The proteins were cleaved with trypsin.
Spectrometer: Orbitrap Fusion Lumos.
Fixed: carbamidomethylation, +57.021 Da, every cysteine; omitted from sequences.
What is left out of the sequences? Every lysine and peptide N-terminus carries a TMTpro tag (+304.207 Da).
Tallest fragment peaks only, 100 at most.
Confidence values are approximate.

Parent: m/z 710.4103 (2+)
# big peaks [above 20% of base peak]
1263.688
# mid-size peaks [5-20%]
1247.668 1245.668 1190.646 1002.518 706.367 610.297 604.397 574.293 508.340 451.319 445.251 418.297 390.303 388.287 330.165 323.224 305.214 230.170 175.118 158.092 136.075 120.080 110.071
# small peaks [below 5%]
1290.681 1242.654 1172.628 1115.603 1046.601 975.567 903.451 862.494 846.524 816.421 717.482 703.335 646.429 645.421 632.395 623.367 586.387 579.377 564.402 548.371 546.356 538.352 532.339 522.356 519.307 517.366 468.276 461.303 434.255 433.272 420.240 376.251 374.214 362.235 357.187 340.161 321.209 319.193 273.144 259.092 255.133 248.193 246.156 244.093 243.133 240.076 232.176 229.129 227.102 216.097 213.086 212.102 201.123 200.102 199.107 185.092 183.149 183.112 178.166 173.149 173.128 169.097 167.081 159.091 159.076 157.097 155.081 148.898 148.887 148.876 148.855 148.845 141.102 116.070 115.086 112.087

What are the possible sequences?
- LVSLEEAQAR, 99%

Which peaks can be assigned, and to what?
y1 (175.12), y2 (246.16), y3 (374.21), y4 (445.25), y5 (574.29), y6 (703.34), y7 (816.42), y8 (903.45), y9 (1002.52), b1 (418.30), b2 (517.37), b3 (604.40), b4 (717.48), b5 (846.52), b6 (975.57), b7 (1046.60), y1-NH3 (158.09), y2-NH3 (229.13), y3-NH3 (357.19), b3-H2O (586.39), a1 (390.30), int(SLE) (330.17), imm R-NH3 (112.09), tag ion (305.21)

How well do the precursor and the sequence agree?
The calculated m/z equals 710.4100; accordingly, the error equals +0.5 ppm.

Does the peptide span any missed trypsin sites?
The peptide contains none.

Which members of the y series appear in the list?
y1, y2, y3, y4, y5, y6, y7, y8 and y9.

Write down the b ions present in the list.
b1, b2, b3, b4, b5, b6 and b7.